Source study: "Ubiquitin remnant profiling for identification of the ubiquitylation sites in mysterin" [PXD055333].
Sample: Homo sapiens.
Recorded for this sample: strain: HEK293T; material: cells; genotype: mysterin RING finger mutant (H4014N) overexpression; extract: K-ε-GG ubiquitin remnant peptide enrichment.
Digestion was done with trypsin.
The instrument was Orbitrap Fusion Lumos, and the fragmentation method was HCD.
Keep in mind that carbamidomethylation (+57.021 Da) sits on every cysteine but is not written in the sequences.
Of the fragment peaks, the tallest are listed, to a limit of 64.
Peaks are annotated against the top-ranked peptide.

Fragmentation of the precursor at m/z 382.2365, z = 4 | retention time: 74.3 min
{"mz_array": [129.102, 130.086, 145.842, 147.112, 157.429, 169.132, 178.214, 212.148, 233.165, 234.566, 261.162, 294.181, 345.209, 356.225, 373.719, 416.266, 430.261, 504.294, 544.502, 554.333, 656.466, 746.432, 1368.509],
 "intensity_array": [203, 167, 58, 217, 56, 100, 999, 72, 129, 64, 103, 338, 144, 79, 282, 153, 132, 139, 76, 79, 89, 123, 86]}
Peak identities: 147.112 is y1 | 294.181 is y2 | 554.333 is y4 | 356.225 is b2 | 345.209 is b5²⁺ | 746.432 is b6 | 373.719 is b6²⁺ | 430.261 is b7²⁺ | 129.102 is y1-H2O | 130.086 is y1-NH3 | 233.165 is internal IF-CO | 261.162 is internal IF | 504.294 is internal PVHGL
Interpretation: LK(gg)PVHGLIFLFK
ID confidence: 99%
Chemical formula: C76H120N18O15
Matched intensity: 55%
Bonds covered: 7 of 11
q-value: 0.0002
Residues whose order the peaks leave open: L1-K2, P3-H5, F9-L10